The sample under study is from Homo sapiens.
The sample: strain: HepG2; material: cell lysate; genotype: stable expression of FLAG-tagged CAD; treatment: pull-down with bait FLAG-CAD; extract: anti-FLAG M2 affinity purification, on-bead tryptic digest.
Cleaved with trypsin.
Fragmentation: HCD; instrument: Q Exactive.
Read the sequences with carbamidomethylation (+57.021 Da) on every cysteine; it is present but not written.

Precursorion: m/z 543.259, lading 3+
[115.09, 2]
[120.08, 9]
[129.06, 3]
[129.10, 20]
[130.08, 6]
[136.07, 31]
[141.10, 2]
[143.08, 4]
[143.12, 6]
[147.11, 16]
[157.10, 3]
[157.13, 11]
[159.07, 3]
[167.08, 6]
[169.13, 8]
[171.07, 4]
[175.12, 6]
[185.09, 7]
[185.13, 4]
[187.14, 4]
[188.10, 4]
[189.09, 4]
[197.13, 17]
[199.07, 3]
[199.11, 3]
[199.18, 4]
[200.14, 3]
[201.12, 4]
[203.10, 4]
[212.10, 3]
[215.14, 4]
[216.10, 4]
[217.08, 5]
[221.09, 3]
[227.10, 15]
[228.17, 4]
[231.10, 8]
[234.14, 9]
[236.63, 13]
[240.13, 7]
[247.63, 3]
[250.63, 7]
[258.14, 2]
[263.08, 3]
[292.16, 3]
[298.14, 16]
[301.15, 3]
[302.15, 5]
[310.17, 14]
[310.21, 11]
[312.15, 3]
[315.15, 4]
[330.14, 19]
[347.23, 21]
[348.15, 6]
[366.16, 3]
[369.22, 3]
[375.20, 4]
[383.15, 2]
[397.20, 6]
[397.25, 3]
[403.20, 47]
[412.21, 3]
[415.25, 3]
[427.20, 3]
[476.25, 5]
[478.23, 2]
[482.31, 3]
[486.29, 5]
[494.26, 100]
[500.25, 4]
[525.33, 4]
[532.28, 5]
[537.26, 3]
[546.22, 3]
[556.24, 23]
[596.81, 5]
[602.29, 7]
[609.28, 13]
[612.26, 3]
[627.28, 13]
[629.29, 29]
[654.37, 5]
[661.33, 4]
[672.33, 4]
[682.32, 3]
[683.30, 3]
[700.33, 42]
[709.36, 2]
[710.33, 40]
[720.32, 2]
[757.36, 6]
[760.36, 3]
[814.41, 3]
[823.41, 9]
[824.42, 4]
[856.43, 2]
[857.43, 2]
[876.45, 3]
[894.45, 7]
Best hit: GMVGYPEALTDPSYK, 0.99
Formula: C73H110N16O24S; Calculated monoisotopic mass: 1626.7600 Da; Matched intensity: 38%; Bond coverage: 8 of 14; Measured neutral mass: 1626.755 Da; Peptide ends: one end was not made by the enzyme
Matched peaks: 147.11 = y_1 | 310.17 = y_2 | 397.20 = y_3 | 199.11 = y_3^2 | 494.26 = y_4 | 247.63 = y_4^2 | 609.28 = y_5 | 710.33 = y_6 | 823.41 = y_7 | 412.21 = y_7^2 | 894.45 = y_8 | 129.10 = y_1-H2O | 130.08 = y_1-NH3 | 292.16 = y_2-H2O | 476.25 = y_4-H2O | 298.14 = internal PEA | 330.14 = internal PSY-H2O | 348.15 = internal PSY | 136.07 = imm(Y)